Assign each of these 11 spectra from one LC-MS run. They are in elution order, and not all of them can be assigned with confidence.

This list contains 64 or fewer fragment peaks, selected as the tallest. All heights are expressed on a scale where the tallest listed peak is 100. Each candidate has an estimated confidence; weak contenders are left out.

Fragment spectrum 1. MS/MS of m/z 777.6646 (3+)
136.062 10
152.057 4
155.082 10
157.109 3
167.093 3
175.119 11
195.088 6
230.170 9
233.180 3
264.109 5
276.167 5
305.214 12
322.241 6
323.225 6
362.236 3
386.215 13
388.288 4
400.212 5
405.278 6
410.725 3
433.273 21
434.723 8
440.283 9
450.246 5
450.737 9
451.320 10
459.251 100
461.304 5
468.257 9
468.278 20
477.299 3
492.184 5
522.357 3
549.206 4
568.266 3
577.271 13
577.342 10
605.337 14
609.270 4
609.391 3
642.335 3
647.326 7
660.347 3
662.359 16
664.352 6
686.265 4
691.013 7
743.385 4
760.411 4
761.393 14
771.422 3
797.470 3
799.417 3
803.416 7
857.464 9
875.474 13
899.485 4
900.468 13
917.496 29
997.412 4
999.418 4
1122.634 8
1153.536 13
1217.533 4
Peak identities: y1 at 175.119 | y2 at 276.167 | b1 at 468.278 | b2 at 605.337 | b3 at 662.359 | b4 at 799.417 | b4^2 at 400.212 | y1-H2O at 157.109 | y5-H3PO4 at 664.352 | y7-H3PO4^2 at 410.725 | y8-H3PO4 at 917.496 | y8-H3PO4^2 at 459.251 | b5-H2O^2 at 434.723 | b8-H3PO4 at 1217.533 | b8-H3PO4^2 at 609.270 | a1 at 440.283 | a2 at 577.342 | a4 at 771.422 | internal PG at 155.082 | internal HG-CO at 167.093 | internal HG at 195.088 | cleaved tag at 305.214
Best hit: (tmtpro)-YHGHSM(ox)S(ph)DPGVS(ph)YRTR via the M+1 peak
Confidence: 0.40
Alternatives: (tmtpro)-YHGHS(ph)M(ox)SDPGVS(ph)YRTR via the M+1 peak (prob. 0.40)
The doubt is over which residue is modified.
Source protein: Pyruvate dehydrogenase E1 component subunit alpha, somatic form, mitochondrial (Pdha1, P35486) | Residues: 289-304

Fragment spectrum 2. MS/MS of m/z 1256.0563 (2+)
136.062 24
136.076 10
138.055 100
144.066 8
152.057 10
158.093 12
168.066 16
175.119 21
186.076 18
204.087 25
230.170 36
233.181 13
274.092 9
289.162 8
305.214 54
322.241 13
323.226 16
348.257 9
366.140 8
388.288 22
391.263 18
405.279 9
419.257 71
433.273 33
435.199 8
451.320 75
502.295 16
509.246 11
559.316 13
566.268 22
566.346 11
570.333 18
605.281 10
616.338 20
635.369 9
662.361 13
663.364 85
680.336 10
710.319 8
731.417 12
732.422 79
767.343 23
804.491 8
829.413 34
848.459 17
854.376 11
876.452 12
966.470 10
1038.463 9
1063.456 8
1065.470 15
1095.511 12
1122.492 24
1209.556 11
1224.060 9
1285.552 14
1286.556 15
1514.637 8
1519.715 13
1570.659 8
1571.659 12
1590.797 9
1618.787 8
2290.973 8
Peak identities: y1 at 175.119 | y3 at 289.162 | y5 at 509.246 | y6 at 566.268 | y8 at 710.319 | y9 at 767.343 | y10 at 854.376 | y13 at 1065.470 | y14 at 1122.492 | y15 at 1285.552 | y19 at 1570.659 | b1 at 419.257 | b4 at 680.336 | y1-NH3 at 158.093 | y4-NH3 at 435.199 | b2-CH4SO at 502.295 | b3-CH4SO at 559.316 | b4-CH4SO at 616.338 | b6-CH4SO at 876.452 | a1 at 391.263 | imm(Y) at 136.076 | cleaved tag at 305.214 | y15 isotope at 1286.556 | y19 isotope at 1571.659
Best hit: (tmtpro)-NM(ox)GGPYGGGNYGPGGSGGSGGYGGR via the M+1 peak
Confidence: 0.55
Alternatives: (tmtpro)-NM(ox)GGPYGGGN(deam)YGPGGSGGSGGYGGR (prob. 0.35)
Deamidation and a 13C precursor both add about 1 Da.
Source protein: Heterogeneous nuclear ribonucleoproteins A2/B1 (Hnrnpa2b1, O88569) | Residues: 326-350

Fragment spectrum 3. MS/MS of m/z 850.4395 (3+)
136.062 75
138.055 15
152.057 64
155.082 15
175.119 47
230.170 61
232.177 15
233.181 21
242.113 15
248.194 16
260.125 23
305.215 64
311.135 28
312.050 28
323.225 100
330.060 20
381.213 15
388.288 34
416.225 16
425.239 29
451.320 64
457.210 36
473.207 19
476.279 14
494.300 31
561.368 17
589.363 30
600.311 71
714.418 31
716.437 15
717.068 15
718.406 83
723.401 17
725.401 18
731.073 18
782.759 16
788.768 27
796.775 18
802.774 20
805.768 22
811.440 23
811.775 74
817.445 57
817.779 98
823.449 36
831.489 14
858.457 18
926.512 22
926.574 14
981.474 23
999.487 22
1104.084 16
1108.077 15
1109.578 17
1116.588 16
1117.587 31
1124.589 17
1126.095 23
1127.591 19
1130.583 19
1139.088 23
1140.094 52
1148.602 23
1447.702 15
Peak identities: y3 at 260.125 | y4 at 416.225 | y6 at 600.311 | b2 at 476.279 | b3 at 589.363 | b4 at 718.406 | b5 at 831.489 | b6^2 at 494.300 | y3-H2O at 242.113 | y11-H3PO4 at 981.474 | a3 at 561.368 | precursor-H3PO4^3 at 817.445 | cleaved tag at 305.215 | precursor-H3PO4^3 isotope at 817.779
Best hit: (tmtpro)-GNLELRPGATRPGASS(ph)PSRPGS via the M+1 peak
Confidence: 0.55
Alternatives: (tmtpro)-GNLELRPGAT(ph)RPGASSPSRPGS via the M+1 peak (prob. 0.25); (tmtpro)-GNLELRPGATRPGAS(ph)SPSRPGS via the M+1 peak (prob. 0.05)
The doubt is over which residue is modified.
Source protein: CDK5 regulatory subunit-associated protein 2 (Cdk5rap2, Q8K389) | Residues: 1801-1822

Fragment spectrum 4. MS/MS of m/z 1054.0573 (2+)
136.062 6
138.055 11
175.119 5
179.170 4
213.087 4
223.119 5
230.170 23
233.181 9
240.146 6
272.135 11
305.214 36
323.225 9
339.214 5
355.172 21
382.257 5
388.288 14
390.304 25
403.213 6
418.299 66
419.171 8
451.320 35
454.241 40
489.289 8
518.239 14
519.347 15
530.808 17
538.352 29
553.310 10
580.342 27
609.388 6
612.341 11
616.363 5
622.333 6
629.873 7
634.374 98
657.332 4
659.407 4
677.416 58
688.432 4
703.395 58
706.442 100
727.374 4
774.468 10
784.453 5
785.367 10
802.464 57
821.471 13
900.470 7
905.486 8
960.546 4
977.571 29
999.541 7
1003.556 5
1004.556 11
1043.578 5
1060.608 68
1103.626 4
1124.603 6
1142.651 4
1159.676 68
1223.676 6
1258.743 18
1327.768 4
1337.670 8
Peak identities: y1 at 451.320 | y2 at 538.352 | y3 at 609.388 | y4 at 706.442 | y5 at 821.471 | y6 at 977.571 | y6^2 at 489.289 | y7 at 1124.603 | y8 at 1223.676 | y8^2 at 612.341 | b1 at 418.299 | b2 at 519.347 | b3 at 634.374 | b4 at 785.367 | y4-H2O at 688.432 | y6-NH3 at 960.546 | y7-CH4SO at 1060.608 | y8-CH4SO at 1159.676 | y8-CH4SO^2 at 580.342 | y9-CH4SO at 1258.743 | b3-H2O at 616.363 | b9-CH4SO at 1337.670 | a1 at 390.304 | internal VM(ox)R at 403.213 | internal M(ox)RD at 419.171 | internal VM(ox)RD at 518.239 | cleaved tag at 305.214
Best hit: (tmtpro)-LTDC(triox)VVM(ox)RDPASK(tmtpro)
Confidence: 0.90
Alternatives: none close
Calculated mass: 2106.0946 Da | Source protein: Heterogeneous nuclear ribonucleoproteins A2/B1 (Hnrnpa2b1, O88569) | Residues: 47-59

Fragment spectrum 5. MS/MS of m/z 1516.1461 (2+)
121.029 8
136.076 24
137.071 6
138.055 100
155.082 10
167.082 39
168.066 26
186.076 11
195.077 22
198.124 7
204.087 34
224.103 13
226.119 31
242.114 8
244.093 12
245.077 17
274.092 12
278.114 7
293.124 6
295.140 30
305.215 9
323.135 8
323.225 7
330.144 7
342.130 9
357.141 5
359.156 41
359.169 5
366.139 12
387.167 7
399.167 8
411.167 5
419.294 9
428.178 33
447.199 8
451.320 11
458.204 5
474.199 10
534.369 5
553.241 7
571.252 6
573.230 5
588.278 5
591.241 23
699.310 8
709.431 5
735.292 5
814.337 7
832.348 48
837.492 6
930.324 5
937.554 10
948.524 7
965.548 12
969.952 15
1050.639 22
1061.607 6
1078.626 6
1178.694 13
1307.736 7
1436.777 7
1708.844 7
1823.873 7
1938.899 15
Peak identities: y3 at 359.156 | y8 at 930.324 | b3 at 709.431 | b4 at 837.492 | b5 at 965.548 | b6 at 1078.626 | b11 at 1708.844 | b12 at 1823.873 | b13 at 1938.899 | b13^2 at 969.952 | y2-H2O at 244.093 | y2-NH3 at 245.077 | y3-NH3 at 342.130 | y4-H3PO4 at 428.178 | y5-H3PO4 at 591.241 | y7-H3PO4 at 735.292 | y8-H3PO4 at 832.348 | b5-NH3 at 948.524 | b6-NH3 at 1061.607 | a2 at 534.369 | a5 at 937.554 | a6 at 1050.639 | internal PGS-H2O at 224.103 | internal PGS at 242.114 | imm(Y) at 136.076 | cleaved tag at 305.215
Best hit: (tmtpro)-RTFQQIQEEEDDDYPGSYS(ph)PQD
Confidence: 0.95
Alternatives: none close
Calculated mass: 3030.2729 Da | Source protein: Regulation of nuclear pre-mRNA domain-containing protein 1B (Rprd1b, Q9CSU0) | Residues: 148-169

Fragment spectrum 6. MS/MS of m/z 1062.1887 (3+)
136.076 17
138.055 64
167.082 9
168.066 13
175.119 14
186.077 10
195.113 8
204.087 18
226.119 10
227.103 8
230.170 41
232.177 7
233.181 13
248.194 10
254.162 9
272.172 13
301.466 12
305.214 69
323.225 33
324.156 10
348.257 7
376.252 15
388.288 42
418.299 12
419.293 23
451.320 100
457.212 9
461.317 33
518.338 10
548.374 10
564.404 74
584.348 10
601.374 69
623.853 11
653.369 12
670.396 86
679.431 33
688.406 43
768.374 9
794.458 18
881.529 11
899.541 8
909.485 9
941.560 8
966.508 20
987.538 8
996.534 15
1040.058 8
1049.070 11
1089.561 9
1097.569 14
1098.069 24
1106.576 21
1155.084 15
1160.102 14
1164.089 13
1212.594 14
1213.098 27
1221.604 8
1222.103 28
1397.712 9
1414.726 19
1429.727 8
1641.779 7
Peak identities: y1 at 451.320 | y2 at 564.404 | y3 at 679.431 | y4 at 794.458 | y5 at 909.485 | y6 at 966.508 | b1 at 461.317 | b2 at 518.338 | b3-H2O at 601.374 | b4-H3PO4 at 688.406 | b4-H2O at 768.374 | b6-H3PO4 at 941.560 | internal PPE at 324.156 | imm(Y) at 136.076 | cleaved tag at 305.214
Best hit: (tmtpro)-RGTS(ph)PRPPEGGLGYS(ph)QLGDDDLK(tmtpro) via the M+1 peak
Confidence: 0.60
Alternatives: (tmtpro)-RGTS(ph)PRPPEGGLGY(ph)SQLGDDDLK(tmtpro) via the M+1 peak (prob. 0.20)
The doubt is over which residue is modified.

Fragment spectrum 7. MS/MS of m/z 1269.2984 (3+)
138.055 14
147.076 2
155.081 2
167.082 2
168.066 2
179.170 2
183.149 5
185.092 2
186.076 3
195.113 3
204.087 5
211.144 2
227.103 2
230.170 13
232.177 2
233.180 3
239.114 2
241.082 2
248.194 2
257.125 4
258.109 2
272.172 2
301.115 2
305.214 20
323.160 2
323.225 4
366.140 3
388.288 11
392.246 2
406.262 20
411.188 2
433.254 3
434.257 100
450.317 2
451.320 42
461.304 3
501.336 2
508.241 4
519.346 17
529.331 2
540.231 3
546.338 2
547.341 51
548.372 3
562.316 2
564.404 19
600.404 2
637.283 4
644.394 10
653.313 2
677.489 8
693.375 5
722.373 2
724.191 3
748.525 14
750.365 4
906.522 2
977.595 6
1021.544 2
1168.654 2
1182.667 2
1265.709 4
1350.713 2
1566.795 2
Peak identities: y1 at 451.320 | y2 at 564.404 | y3 at 677.489 | y4 at 748.525 | y6 at 977.595 | y9 at 1350.713 | b1 at 434.257 | b2 at 547.341 | b3 at 644.394 | b2-H2O at 529.331 | b11-H3PO4^2 at 906.522 | a1 at 406.262 | a2 at 519.346 | internal LP-CO at 183.149 | internal PP at 195.113 | internal LP at 211.144 | internal NDA at 301.115 | cleaved tag at 305.214
Best hit: (tmtpro)-ELPPPS(ph)EEIK(tmtpro)TGEDEDEEDNDALLK(tmtpro) via the M+1 peak
Confidence: 0.65
Alternatives: (tmtpro)-ELPPPSEEIK(tmtpro)T(ph)GEDEDEEDNDALLK(tmtpro) via the M+1 peak (prob. 0.25)
The doubt is over which residue is modified.
Source protein: THO complex subunit 1 (Thoc1, Q8R3N6) | Residues: 532-556

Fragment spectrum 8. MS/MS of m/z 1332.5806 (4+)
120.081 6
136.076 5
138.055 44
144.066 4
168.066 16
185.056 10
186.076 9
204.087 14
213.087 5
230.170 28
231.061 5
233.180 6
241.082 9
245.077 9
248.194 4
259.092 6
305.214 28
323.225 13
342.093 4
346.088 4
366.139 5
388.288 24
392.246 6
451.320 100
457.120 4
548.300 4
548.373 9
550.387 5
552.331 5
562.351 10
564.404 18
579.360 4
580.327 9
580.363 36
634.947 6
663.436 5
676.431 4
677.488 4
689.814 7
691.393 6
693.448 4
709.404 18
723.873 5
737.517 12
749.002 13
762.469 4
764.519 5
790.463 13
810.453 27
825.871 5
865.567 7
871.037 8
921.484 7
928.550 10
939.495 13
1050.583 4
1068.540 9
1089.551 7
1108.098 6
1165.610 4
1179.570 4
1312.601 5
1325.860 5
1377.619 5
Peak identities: y1 at 451.320 | y2 at 580.363 | y3 at 709.404 | y4 at 810.453 | y5 at 939.495 | y6 at 1068.540 | y8 at 1312.601 | b1 at 737.517 | b3^2 at 634.947 | b5^2 at 749.002 | b7^2 at 871.037 | b8^2 at 928.550 | b10^2 at 1050.583 | b11^2 at 1108.098 | b12^2 at 1165.610 | y2-H2O at 562.351 | y3-H2O at 691.393 | y5-H2O at 921.484 | y7-H2O at 1179.570 | internal DD at 231.061 | internal EE-H2O at 241.082 | internal DE at 245.077 | internal EE at 259.092 | internal DDD at 346.088 | internal K(tmtpro)LDE at 790.463 | imm(F) at 120.081 | cleaved tag at 305.214
Best hit: (tmtpro)-K(tmtpro)VK(tmtpro)LDEDDEDDDEDDEDDEDDDDDDFDEEETEEK(tmtpro) via the M+1 peak
Confidence: 0.90
Alternatives: none close
Calculated mass: 5325.2766 Da | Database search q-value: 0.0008 | Source protein: Nucleophosmin (Npm1, Q61937) | Residues: 155-188

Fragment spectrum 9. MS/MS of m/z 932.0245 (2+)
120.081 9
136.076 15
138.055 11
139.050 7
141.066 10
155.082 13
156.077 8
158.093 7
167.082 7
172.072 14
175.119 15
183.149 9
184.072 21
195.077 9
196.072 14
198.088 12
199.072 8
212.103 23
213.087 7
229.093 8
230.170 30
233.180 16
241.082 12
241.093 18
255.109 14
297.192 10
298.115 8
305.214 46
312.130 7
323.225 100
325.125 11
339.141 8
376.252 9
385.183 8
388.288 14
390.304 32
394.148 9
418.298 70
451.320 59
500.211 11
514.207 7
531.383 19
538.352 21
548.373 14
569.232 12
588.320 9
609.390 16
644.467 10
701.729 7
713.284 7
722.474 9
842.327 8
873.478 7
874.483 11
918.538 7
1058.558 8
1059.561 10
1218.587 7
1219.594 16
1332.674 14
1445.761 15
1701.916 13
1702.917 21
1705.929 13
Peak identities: y1 at 175.119 | y8 at 873.478 | y11 at 1058.558 | y12 at 1218.587 | b1 at 418.298 | b2 at 531.383 | b3 at 644.467 | b6 at 918.538 | y1-NH3 at 158.093 | a1 at 390.304 | cleaved tag at 305.214 | y8 isotope at 874.483 | y11 isotope at 1059.561 | y12 isotope at 1219.594
Best hit: (tmtpro)-LLLC(cam)GGAPLSATTQR via the M+1 peak
Confidence: 0.50
Alternatives: (tmtpro)-LLLC(cam)GGAPLSATTQ(deam)R (prob. 0.15)
Deamidation and a 13C precursor both add about 1 Da.

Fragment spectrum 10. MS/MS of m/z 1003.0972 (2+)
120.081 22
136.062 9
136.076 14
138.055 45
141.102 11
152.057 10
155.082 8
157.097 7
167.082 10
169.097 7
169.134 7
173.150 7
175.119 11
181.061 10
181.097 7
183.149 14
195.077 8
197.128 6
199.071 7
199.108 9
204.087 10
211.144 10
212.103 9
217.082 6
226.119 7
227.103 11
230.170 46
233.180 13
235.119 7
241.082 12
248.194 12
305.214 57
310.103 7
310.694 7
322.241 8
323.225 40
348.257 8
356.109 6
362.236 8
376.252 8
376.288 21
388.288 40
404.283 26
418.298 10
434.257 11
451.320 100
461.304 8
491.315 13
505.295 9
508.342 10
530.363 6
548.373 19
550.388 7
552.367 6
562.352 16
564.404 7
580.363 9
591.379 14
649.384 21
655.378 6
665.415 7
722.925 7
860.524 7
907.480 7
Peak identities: y1 at 451.320 | y2 at 508.342 | y3 at 655.378 | b1 at 404.283 | b2 at 491.315 | b3 at 562.352 | b4 at 649.384 | y3-CH4SO at 591.379 | a1 at 376.288 | imm(Y) at 136.076 | cleaved tag at 305.214
Best hit: (tmtpro)-VSASPLLYTLM(ox)GK(tmtpro) via the M+1 peak
Confidence: 0.90
Alternatives: none close
Calculated mass: 2003.1622 Da | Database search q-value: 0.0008 | Source protein: Transferrin receptor protein 1 (Tfrc, Q62351) | Residues: 499-511

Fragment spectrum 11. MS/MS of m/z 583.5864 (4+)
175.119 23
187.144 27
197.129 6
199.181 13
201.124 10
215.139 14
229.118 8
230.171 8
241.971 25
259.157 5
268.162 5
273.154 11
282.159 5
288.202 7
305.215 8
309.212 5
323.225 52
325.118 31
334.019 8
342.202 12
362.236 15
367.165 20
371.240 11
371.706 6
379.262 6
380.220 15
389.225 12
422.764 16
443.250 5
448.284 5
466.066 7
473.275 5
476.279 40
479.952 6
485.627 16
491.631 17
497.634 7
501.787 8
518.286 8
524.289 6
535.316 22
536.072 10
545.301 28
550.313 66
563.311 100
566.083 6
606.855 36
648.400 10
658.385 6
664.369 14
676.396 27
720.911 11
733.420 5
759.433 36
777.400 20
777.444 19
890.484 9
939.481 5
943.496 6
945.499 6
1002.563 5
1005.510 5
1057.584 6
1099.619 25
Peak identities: no ion series assigned
Best hit: unassigned

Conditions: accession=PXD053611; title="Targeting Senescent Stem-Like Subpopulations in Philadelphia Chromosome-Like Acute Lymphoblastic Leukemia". In terms of species, the sample is from Mus musculus. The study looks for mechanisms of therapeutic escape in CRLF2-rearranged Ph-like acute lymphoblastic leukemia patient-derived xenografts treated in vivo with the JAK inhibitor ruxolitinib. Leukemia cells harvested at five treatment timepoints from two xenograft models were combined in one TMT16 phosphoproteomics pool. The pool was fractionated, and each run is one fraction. Recorded for this sample: run type: fraction series; material: leukemia cells from xenograft; health: CRLF2-rearranged Ph-like B-cell acute lymphoblastic leukemia; treatment: ruxolitinib in vivo; extract: TiO2 phosphopeptide enrichment; mixed channels: ruxolitinib 0, 3, 7, 28, 56 days in two xenograft models; fraction: 18. The protease here was trypsin. Which instrument and fragmentation? Q Exactive HF and HCD.